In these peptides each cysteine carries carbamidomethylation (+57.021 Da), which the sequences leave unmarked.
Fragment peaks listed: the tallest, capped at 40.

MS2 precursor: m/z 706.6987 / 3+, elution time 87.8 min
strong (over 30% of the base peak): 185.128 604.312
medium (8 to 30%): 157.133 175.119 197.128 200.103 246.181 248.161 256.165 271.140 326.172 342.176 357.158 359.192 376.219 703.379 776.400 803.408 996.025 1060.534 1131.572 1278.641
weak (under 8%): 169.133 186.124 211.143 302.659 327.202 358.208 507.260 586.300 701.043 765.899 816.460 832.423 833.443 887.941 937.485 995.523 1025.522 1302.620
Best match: IAAAQAEGKFADEIVPMQTK
Match confidence: 99%
Modified residues: none | Calculated monoisotopic mass: 2117.0827 Da | Mass error: -4.0 ppm | Share of listed intensity explained: 80% | Bonds covered: 13 of 19 | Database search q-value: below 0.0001 | From protein: acetyl-CoA C-acyltransferase (SPO0773, Q5LVC9) | Residues: 175-194 | Neutral mass: 2117.074 Da | Order taken from the database: I1-A2, A6-K9, D12-E13, T19-K20
Assigned peaks: 157.133 -> a2, 169.133 -> internal VP-CO, 185.128 -> b2, 186.124 -> internal GK, 197.128 -> internal VP, 200.103 -> internal AQ, 248.161 -> y2, 256.165 -> b3, 271.140 -> internal AAQ, 302.659 -> y5++, 327.202 -> b4, 342.176 -> internal AAAQ, 357.158 -> internal PMQ, 358.208 -> y3-H2O, 359.192 -> y3-NH3, 376.219 -> y3, 507.260 -> y4, 586.300 -> y5-H2O, 604.312 -> y5, 703.379 -> y6, 816.460 -> y7, 832.423 -> y15++, 887.941 -> y16-NH3++, 1060.534 -> y9, 1131.572 -> y10, 1278.641 -> y11, 1302.620 -> b13

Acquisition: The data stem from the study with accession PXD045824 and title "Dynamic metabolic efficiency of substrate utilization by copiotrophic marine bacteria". Species listed for the study: Alteromonas macleodii and Ruegeria pomeroyi DSS-3. Sample conditions: strain: DSS-3; material: cells; medium: acetate. Protein cleavage by trypsin. Tandem mass spectra were obtained on Orbitrap Fusion.